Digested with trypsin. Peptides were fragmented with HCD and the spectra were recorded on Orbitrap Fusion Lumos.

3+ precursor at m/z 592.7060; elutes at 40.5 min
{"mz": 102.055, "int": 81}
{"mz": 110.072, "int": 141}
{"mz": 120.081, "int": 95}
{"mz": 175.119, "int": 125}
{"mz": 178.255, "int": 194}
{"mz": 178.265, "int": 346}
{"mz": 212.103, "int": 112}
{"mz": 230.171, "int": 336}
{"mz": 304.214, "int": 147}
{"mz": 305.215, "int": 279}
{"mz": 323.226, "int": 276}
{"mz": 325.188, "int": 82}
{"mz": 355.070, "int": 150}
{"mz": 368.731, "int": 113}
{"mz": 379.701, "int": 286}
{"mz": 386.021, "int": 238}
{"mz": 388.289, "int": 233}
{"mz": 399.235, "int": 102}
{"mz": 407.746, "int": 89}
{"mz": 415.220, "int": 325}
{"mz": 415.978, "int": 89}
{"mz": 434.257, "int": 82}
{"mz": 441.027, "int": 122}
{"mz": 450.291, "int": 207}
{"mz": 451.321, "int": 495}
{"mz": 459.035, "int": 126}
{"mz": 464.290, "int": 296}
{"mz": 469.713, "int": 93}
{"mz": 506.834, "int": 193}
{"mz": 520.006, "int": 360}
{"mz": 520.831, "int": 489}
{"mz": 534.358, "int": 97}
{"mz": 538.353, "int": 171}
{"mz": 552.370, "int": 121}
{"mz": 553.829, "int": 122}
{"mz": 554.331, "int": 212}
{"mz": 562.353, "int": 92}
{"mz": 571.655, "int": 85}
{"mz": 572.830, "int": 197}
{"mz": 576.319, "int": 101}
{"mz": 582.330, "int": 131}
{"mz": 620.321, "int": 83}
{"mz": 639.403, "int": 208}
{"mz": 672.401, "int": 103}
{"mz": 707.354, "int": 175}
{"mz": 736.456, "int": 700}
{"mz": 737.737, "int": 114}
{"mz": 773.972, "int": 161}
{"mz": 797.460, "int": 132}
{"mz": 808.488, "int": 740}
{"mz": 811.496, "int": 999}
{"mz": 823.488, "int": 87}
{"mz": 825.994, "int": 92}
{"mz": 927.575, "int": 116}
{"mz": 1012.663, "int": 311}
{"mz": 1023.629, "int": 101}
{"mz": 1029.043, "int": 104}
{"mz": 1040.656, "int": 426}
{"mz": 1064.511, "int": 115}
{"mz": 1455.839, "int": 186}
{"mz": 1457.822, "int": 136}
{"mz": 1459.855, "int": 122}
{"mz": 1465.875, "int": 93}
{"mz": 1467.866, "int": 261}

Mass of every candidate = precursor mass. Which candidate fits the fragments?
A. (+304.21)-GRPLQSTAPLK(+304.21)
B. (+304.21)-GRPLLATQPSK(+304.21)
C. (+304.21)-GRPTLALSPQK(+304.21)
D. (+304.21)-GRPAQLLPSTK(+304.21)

Final answer: D, (+304.21)-GRPAQLLPSTK(+304.21). b and y ions with a match: 1 for A, 2 for B, 1 for C and 10 for D.

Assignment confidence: almost certain
What each peak is: 451.321 -> y1 | 552.370 -> y2 | 639.403 -> y3 | 736.456 -> y4 | 368.731 -> y4^2+ | 407.746 -> b5^2+ | 927.575 -> b6 | 464.290 -> b6^2+ | 1040.656 -> b7 | 520.831 -> b7^2+ | 534.358 -> y2-18 | 797.460 -> b5-17 | 399.235 -> b5-17^2+ | 1023.629 -> b7-17 | 1012.663 -> a7 | 305.215 -> tag ion